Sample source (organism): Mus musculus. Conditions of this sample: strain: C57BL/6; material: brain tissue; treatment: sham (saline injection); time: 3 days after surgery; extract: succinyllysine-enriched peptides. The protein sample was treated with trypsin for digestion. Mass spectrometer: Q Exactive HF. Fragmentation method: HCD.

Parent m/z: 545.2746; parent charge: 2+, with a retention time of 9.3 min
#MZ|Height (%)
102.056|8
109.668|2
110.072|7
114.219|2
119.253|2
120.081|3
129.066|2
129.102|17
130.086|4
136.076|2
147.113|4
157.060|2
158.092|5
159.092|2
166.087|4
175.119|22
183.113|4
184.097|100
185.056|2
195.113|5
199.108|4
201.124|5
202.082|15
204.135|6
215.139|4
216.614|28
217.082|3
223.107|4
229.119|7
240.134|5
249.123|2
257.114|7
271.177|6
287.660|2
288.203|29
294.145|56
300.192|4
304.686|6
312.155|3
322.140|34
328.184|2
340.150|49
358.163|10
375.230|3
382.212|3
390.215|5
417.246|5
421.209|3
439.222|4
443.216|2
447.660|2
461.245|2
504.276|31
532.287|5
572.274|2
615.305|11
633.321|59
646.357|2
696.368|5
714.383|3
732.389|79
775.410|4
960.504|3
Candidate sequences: {"EK(+100.02)VESELR": "99%"}
PTMs: succinylation on K2 | Calculated monoisotopic mass: 1088.5350 Da | Mass error: -0.3 ppm | Bond coverage: 7 of 7 | Protein match: 14-3-3 protein theta (Ywhaq, P68254) | Protein's organism: Mus musculus | Precursor neutral mass: 1088.535 Da
Identified fragments: 102.056 is a1; 158.092 is y1-NH3; 175.119 is y1; 201.124 is int(VE-CO); 217.082 is int(ES); 229.119 is int(VE); 271.177 is y2-NH3; 288.203 is y2; 300.192 is int(K(+100.02)V-CO); 328.184 is int(K(+100.02)V); 340.150 is b2-H2O; 358.163 is b2; 417.246 is y3; 439.222 is b3-H2O; 504.276 is y4; 615.305 is y5-H2O; 633.321 is y5; 714.383 is y6-H2O; 732.389 is y6; 960.504 is y7